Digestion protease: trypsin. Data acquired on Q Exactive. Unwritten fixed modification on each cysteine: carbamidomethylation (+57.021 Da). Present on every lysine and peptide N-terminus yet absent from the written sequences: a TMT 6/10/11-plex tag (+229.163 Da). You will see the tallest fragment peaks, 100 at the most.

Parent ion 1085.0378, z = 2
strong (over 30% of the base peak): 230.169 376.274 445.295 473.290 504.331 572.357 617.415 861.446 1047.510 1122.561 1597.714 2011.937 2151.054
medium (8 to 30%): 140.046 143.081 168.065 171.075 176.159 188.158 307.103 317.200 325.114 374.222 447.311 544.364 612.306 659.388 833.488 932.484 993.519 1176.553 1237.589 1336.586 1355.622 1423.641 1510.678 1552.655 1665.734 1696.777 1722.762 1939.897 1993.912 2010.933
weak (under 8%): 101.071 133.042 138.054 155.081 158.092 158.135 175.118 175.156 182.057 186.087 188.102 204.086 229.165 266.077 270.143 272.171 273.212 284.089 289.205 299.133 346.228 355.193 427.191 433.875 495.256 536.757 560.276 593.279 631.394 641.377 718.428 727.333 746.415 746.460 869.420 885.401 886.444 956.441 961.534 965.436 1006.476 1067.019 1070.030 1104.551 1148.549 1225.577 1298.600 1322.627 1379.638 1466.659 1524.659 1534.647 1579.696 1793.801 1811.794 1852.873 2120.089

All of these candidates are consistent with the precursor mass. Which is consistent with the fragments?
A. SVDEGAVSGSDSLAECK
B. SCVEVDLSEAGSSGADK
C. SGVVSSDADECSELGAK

C fits best. Looking at matched b and y ions, we get 4 for A, 4 for B and 28 for C.

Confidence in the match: confident
Identified fragments:
y1	376.27
y2	447.31
y3	504.33
y4	617.42
y5	746.46
y6	833.49
y7	993.52
y8	1122.56
y9	1237.59
y12	1510.68
y13	1597.71
y14	1696.78
y16	1852.87
b1	317.20
b2	374.22
b3	473.29
b4	572.36
b5	659.39
b6	746.42
b7	861.45
b8	932.48
b9	1047.51
b10	1176.55
b11	1336.59
b13	1552.66
b14	1665.73
b15	1722.76
b16	1793.80
y8-H2O	1104.55
y13-H2O	1579.70
b5-H2O	641.38
b13-H2O	1534.65
a1	289.21
a2	346.23
a3	445.30
a4	544.36
a5	631.39
a6	718.43
a13	1524.66
imm C(cam)	133.04
tag ion	230.17